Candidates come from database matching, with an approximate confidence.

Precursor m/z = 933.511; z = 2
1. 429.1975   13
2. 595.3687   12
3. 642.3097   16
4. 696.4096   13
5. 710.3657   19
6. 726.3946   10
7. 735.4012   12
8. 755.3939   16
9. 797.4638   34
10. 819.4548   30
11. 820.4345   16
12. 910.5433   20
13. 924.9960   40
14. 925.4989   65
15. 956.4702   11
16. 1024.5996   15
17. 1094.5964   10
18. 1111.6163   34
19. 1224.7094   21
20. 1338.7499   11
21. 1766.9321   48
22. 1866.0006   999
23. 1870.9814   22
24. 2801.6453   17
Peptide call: VEGLENLSNLTTLH(cam)LR
Certainty: 70%
Fragment matches: EGLE internal = 429.1975 | y4+ = 595.3687 | b6+ = 642.3097 | y5+ = 696.4096 | b7+ = 755.3939 | y6+ = 797.4638 | y14++ = 819.4548 | y7+ = 910.5433 | precursor-NH3++ = 924.9960 | precursor-NH3++ iso1 = 925.4989 | b9+ = 956.4702 | y8+ = 1024.5996 | y9-NH3+ = 1094.5964 | y9+ = 1111.6163 | y10+ = 1224.7094 | y11+ = 1338.7499 | y15+ = 1766.9321 | precursor+ = 1866.0006

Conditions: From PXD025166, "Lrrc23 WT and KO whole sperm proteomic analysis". The biological source of the sample is Mus musculus. Proteolysis was carried out with trypsin. Which instrument? timsTOF Pro.